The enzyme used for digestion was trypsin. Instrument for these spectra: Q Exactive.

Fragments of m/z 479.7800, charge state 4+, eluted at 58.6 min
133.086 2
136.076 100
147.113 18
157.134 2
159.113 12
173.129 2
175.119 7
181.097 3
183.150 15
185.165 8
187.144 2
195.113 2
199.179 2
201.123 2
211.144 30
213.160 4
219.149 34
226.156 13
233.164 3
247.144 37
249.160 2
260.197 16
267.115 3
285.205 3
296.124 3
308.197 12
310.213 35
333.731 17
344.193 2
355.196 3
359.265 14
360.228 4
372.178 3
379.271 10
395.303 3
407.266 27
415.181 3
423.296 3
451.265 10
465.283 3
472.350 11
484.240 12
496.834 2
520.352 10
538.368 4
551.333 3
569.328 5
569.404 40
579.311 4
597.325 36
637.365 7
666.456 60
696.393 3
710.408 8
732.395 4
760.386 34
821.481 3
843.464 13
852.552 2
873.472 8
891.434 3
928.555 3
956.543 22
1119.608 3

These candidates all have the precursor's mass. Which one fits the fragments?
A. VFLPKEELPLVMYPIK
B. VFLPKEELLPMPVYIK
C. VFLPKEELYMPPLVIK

C (VFLPKEELYMPPLVIK). Matched b and y ions per candidate: 6 for A, 6 for B and 13 for C.

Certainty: 0.99
Annotation: Y immonium at 136.076, y6+ at 666.456, y5+ at 569.404, b2+ at 247.144, internal PKEEL at 597.325, internal PLV at 310.213, internal PKEELY at 760.386, a2+ at 219.149, internal LP at 211.144, internal PPLV at 407.266, b8+ at 956.543, y1+ at 147.113, y6++ at 333.731, y2+ at 260.197, internal LP-CO at 183.150, y3+ at 359.265, internal PK at 226.156, b7+ at 843.464, internal PKEE at 484.240, internal PPL at 308.197, y4+ at 472.350, internal PPLVI at 520.352, internal LV-CO at 185.165, b3+ at 360.228, internal LV at 213.160, y5++ at 285.205, b9+ at 1119.608, internal PKE at 355.196, internal PLVI at 423.296, internal EEL at 372.178, a8+ at 928.555, internal PP at 195.113